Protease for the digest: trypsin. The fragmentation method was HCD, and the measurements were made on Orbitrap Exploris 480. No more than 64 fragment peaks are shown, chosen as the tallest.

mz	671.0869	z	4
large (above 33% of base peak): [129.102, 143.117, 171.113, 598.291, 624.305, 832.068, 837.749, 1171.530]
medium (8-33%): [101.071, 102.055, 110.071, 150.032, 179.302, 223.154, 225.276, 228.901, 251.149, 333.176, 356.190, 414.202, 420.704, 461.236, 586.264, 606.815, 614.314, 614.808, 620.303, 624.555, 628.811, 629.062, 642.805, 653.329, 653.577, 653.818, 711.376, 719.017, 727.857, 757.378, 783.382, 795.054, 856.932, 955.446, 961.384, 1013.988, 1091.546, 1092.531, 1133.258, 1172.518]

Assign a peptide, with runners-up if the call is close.
AVQDLKDAEKEGLISEDELHQGEK (confidence 99%)

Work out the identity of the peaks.
101.071,Imm-Q
102.055,Imm-E
110.071,Imm-H
129.102,y1-H2O
143.117,a2
171.113,b2
223.154,LH-CO internal
251.149,LH internal
333.176,y3
356.190,y6 2+
414.202,b4
461.236,y4
586.264,y10 2+
598.291,y5
614.314,b11 2+
642.805,y11 2+
653.329,y23 4+
653.577,y23 4+ M+1
711.376,y6
719.017,y19 3+
727.857,y13 2+
783.382,y14-H2O 2+
795.054,y21 3+
837.749,y22 3+
955.446,y8
1013.988,y18 2+
1171.530,y10